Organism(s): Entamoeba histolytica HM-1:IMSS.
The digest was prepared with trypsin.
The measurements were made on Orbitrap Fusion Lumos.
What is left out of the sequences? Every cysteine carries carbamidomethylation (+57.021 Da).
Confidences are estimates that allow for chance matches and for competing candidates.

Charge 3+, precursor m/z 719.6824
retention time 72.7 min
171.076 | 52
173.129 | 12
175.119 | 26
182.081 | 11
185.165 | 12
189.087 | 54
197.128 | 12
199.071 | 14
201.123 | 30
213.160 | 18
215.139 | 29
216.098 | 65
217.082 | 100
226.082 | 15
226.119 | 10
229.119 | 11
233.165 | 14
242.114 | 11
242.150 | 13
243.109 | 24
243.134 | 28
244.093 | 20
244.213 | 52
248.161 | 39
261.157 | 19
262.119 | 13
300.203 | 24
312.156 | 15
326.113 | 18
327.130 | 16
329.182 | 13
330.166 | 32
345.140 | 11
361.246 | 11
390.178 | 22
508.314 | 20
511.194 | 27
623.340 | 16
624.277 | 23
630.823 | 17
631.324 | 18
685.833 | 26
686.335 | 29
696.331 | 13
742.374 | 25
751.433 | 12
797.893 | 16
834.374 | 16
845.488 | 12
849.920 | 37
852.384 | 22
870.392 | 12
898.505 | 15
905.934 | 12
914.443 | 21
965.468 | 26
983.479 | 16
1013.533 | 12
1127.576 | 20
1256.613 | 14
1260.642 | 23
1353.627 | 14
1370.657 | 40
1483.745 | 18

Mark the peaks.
{"248.16": "y2", "361.25": "y3", "508.31": "y4", "623.34": "y5", "751.43": "y6", "898.51": "y7", "1013.53": "y8", "1127.58": "y9", "1256.61": "y10", "1370.66": "y11", "685.83": "y11++", "1483.75": "y12", "742.37": "y12++", "849.92": "y14++", "914.44": "y15++", "217.08": "b2", "330.17": "b3", "1353.63": "y11-NH3", "797.89": "y13-NH3++", "905.93": "y15-NH3++", "199.07": "b2-H2O", "312.16": "b3-H2O", "189.09": "a2", "197.13": "int. LT-H2O", "201.12": "int. DL-CO", "215.14": "int. LT", "216.10": "int. SQ", "226.08": "int. NE-H2O", "229.12": "int. DL", "242.15": "int. QI", "243.13": "int. LE", "244.09": "int. NE", "327.13": "int. ESQ-H2O", "329.18": "int. SQI", "345.14": "int. ESQ", "686.34": "y11++ isotope"}

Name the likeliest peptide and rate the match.
TDLESQINENDFKDFLTK
Confidence: 99%
Other contenders: -

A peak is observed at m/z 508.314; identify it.
The ion observed at m/z 508.314 is y4. It represents the last 4 residues (FLTK), charge 1+.

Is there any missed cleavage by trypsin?
Count: 1. Location: after K13.

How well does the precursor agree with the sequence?
The m/z should be 719.6831 in theory, so the error is -0.9 ppm.